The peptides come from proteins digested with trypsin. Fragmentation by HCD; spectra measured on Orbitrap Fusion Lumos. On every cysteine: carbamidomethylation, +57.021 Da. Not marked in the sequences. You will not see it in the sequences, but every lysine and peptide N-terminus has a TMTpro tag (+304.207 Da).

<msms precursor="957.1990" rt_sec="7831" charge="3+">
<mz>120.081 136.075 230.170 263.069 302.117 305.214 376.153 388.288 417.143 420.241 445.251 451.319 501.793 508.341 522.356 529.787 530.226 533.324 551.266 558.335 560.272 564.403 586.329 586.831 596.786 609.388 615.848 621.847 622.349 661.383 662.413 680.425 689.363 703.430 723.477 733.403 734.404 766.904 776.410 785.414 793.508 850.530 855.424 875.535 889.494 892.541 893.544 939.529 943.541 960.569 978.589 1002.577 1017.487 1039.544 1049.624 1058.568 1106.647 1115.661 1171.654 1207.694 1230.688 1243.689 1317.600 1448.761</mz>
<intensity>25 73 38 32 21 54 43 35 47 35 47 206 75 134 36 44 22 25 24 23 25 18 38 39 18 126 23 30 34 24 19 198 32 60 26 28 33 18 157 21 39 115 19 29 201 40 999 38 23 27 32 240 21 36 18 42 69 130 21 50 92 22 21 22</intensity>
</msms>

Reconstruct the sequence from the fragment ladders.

The precursor sits at m/z 957.1990 with charge 3+, so the neutral mass is 2868.575 Da.

y ions read from the C-terminal end; the starting point is water plus a proton (19.018):
y1 451.319: +432.301 = K(+304.21)
y2 508.341: +57.022 = G
y3 609.388: +101.047 = T
y4 680.425: +71.037 = A
y5 793.508: +113.083 = L/I
y6 850.530: +57.022 = G
y7 978.589: +128.059 = Q
y8 1049.624: +71.035 = A
y9 1106.647: +57.023 = G
y10 1207.694: +101.047 = T
Delta (MH+ - last y): 1661.89 = a stretch of undetermined residues

b series (read from the N-terminus; start 1.007, a proton):
b1 420.241: +419.234 = D with the terminal +304.21
b2 533.324: +113.083 = L/I
b 661.383: +128.059 = a gap that may be Q, or A + G (this step gives no order)
b 776.410: +115.027 = D
b 889.494: +113.084 = L/I
b 1002.577: +113.083 = L/I
b 1115.661: +113.084 = L/I
b 1230.688: +115.027 = D
b 1448.761: +218.073 = a gap that may be A + M(+15.99), or M + S (this step gives no order)

From b 1448.761, y 1207.694 and the neutral mass: 214.13 = a gap that may be L/I + T (this step gives no order)

Result: DL[128.059 Da]DLLLD[218.073 Da][214.13 Da]TGAQGLATGK, incomplete where a mass is shown. Mass does not tell L from I, so L stands for either.

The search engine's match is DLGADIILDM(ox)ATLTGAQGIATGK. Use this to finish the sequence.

GA accounts for the 128.059 gap (calc. 128.059).
M(ox)A accounts for the 218.073 gap (calc. 218.073).
TL accounts for the 214.13 gap (calc. 214.132).
Peptide mass: 2868.576 Da (calculated).

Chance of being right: 99%
Identified fragments:
* 263.07 = internal DM(ox)
* 305.21 = whole tag
* 376.15 = internal LDM(ox)
* 420.24 = b1
* 451.32 = y1
* 508.34 = y2
* 533.32 = b2
* 609.39 = y3
* 661.38 = b4
* 662.41 = y4-H2O
* 680.43 = y4
* 776.41 = b5
* 793.51 = y5
* 850.53 = y6
* 889.49 = b6
* 960.57 = y7-H2O
* 978.59 = y7
* 1002.58 = b7
* 1049.62 = y8
* 1106.65 = y9
* 1115.66 = b8
* 1207.69 = y10
* 1230.69 = b9
* 1448.76 = b11